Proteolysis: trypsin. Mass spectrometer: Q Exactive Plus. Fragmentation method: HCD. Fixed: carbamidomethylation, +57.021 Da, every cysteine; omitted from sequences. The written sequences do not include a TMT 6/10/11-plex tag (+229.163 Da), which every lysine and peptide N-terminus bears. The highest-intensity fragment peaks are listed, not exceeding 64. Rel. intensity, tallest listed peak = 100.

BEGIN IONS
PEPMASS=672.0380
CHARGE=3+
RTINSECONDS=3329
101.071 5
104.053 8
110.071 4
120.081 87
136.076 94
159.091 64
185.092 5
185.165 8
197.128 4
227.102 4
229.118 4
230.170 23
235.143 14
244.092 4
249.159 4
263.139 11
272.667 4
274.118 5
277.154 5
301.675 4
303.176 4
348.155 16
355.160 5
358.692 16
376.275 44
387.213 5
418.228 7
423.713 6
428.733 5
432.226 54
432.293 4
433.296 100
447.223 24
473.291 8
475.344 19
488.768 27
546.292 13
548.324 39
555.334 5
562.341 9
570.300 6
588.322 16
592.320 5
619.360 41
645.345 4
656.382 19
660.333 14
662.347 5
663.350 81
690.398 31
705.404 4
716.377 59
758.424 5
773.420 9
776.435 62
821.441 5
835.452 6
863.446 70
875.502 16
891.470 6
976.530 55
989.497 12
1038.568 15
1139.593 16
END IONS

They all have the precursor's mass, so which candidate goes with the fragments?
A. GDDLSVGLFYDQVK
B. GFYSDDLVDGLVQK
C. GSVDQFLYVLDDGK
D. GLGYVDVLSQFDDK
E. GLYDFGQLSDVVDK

Which one? C, GSVDQFLYVLDDGK.

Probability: 99%
Explained peaks:
y1: 376.28
y2: 433.30
y3: 548.32
y4: 663.35
y5: 776.44
y6: 875.50
y7: 1038.57
b3: 473.29
b4: 588.32
b5: 716.38
b6: 863.45
b7: 976.53
b8: 1139.59
y4-H2O: 645.35
y5-H2O: 758.42
a6: 835.45
LD internal: 229.12
YV-CO internal: 235.14
DQ internal: 244.09
LY-CO internal: 249.16
YV internal: 263.14
LY internal: 277.15
imm Q: 101.07
imm F: 120.08
imm Y: 136.08
tag ion: 230.17